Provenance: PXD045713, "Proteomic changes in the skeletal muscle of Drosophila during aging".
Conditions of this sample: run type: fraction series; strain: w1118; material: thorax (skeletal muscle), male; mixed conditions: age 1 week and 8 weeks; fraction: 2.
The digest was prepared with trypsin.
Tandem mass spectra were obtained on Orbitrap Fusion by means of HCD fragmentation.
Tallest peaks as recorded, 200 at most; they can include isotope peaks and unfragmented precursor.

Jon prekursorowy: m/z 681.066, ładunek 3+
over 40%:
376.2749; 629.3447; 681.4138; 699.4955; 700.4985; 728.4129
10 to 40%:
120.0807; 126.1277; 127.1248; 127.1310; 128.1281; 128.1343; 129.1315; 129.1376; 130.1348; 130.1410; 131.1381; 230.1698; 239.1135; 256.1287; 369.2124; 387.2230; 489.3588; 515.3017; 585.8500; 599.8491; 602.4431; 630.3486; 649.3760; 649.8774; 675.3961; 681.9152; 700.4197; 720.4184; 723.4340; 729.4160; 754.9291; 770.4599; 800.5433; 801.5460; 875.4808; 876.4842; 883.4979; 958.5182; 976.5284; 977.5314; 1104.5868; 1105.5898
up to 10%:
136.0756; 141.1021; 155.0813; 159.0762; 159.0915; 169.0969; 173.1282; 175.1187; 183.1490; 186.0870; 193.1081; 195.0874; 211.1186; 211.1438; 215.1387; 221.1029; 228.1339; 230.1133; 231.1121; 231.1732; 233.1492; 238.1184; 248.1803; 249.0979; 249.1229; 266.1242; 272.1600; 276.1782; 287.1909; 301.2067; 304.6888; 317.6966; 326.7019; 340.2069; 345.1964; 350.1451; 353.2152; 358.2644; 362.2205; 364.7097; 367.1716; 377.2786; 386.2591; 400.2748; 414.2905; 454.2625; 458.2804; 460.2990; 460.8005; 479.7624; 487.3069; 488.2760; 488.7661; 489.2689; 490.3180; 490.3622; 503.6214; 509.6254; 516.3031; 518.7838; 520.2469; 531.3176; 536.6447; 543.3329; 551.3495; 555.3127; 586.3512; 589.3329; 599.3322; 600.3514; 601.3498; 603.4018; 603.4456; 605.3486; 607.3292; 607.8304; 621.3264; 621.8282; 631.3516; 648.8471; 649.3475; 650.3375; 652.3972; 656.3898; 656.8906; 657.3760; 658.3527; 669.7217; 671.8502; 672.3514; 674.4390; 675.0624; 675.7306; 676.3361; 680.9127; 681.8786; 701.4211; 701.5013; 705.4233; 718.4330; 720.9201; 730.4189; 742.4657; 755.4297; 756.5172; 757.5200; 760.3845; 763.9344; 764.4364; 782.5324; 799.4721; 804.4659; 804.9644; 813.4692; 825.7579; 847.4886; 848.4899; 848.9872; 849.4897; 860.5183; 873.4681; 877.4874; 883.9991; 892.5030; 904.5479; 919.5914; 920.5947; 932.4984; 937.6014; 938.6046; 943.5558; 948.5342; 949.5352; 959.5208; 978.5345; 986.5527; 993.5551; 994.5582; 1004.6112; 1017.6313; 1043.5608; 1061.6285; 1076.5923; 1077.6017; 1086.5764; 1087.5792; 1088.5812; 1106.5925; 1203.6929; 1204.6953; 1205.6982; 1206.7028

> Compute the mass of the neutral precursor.
2040.176 Da; that is (m/z − 1.00728) times 3.

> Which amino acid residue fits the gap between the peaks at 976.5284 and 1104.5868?
Difference 128.0584, in line with glutamine (Q) (residue mass 128.0586).

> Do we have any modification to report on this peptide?
Yes, the peptide carries a TMT 6/10/11-plex tag on the N-terminus and a TMT 6/10/11-plex tag on K14.

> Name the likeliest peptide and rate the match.
1) (tmt)-GVENVFTQHTPLLK(tmt): 0.99

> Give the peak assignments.
y1 376.2749; y2 489.3588; y3 602.4431; y4 699.4955; y5 800.5433; y6 937.6014; b1 287.1909; b2 386.2591; b3 515.3017; b4 629.3447; b5 728.4129; b6 875.4808; b7 976.5284; b8 1104.5868; b9²⁺ 621.3264; b10²⁺ 671.8502; y5-H2O 782.5324; y6-H2O 919.5914; y6-H2O²⁺ 460.2990; b7-H2O 958.5182; b8-H2O 1086.5764; a2 358.2644; a3 487.3069; a4 601.3498; a5 700.4197; a6 847.4886; a7 948.5342; a8 1076.5923; p-H2O³⁺ 675.0624; p-NH3³⁺ 675.3961; int(PL-CO) 183.1490; int(HT-CO) 211.1186; int(PL) 211.1438; int(HT-H2O) 221.1029; int(TQ) 230.1133; int(FT-H2O) 231.1121; int(HT) 239.1135; int(FT) 249.1229; int(QH) 266.1242; int(TQH) 367.1716; F immonium 120.0807; whole tag 230.1698; tag reporter 126.1277; tag reporter 127.1248; tag reporter 127.1310; tag reporter 128.1281; tag reporter 128.1343; tag reporter 129.1315; tag reporter 129.1376; tag reporter 130.1348; tag reporter 130.1410; tag reporter 131.1381; whole tag isotope 231.1732; y1 isotope 377.2786; y6-H2O²⁺ isotope 460.8005; y2 isotope 490.3622; b3 isotope 516.3031; y3 isotope 603.4456; b9²⁺ isotope 621.8282; b4 isotope 630.3486; b4 2nd isotope 631.3516; b10²⁺ isotope 672.3514; p-NH3³⁺ isotope 675.7306; y4 isotope 700.4985; a5 isotope 701.4211; y4 2nd isotope 701.5013; b5 isotope 729.4160; b5 2nd isotope 730.4189; y5 isotope 801.5460; a6 isotope 848.4899; b6 isotope 876.4842; b6 2nd isotope 877.4874; y6-H2O isotope 920.5947; y6 isotope 938.6046; a7 isotope 949.5352; b7-H2O isotope 959.5208; b7 isotope 977.5314; b7 2nd isotope 978.5345; a8 isotope 1077.6017; b8-H2O isotope 1087.5792; b8-H2O 2nd isotope 1088.5812; b8 isotope 1105.5898; b8 2nd isotope 1106.5925

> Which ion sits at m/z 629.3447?
The ion b4 gives the peak at m/z 629.3447; it corresponds to the first 4 residues (GVEN), charge 1+.